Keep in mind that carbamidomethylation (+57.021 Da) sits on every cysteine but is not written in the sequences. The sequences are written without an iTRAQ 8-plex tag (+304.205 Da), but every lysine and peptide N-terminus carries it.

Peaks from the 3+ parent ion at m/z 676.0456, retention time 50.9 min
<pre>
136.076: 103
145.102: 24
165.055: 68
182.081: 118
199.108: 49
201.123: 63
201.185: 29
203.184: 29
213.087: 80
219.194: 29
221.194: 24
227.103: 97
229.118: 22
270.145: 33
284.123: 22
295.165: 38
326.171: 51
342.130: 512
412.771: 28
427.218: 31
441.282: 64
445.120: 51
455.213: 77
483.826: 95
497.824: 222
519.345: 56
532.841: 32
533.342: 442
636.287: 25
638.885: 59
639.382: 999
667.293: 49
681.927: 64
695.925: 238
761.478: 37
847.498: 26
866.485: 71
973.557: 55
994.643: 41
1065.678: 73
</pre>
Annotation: y1 +Y at 182.081, y2 +L at 295.165, y5 +PED at 636.287, b2(2+) +SK at 412.771, b3(2+) +G at 441.282, b4 +L at 994.643, b4(2+) at 497.824, b5 +A at 1065.678, b5(2+) at 533.342, b7(2+) +PD at 639.382, b8(2+) +L at 695.925, b11(2+) +PED at 866.485, int. PE-28 at 199.108, int. DL-28 at 201.123, int. PD at 213.087, int. PE at 227.103, int. DL at 229.118, int. APD at 284.123, int. PDL at 326.171, int. PED at 342.130, int. DLPE at 455.213, int. PDLPED at 667.293, immonium Y at 136.076
Ranked matches:
1) SKGLAPDLPEDLY, probability 0.99
Molecular formula: C78[13C]14H148N20[15N]2O28
Precursor mass error: -4.6 ppm
Matched intensity: 82%
Backbone bonds with an ion: 8 of 12
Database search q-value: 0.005
Measured neutral mass: 2025.115 Da
Residues whose order the peaks leave open: S1-K2, P6-D7, P9-D11

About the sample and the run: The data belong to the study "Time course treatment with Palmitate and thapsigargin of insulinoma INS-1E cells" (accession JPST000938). organism=Rattus rattus. Recorded for this sample: material: INS-1E insulinoma cells; strain: INS-1E. Proteolysis was carried out with trypsin. Fragmentation was carried out by HCD, with LTQ Orbitrap Velos as the instrument.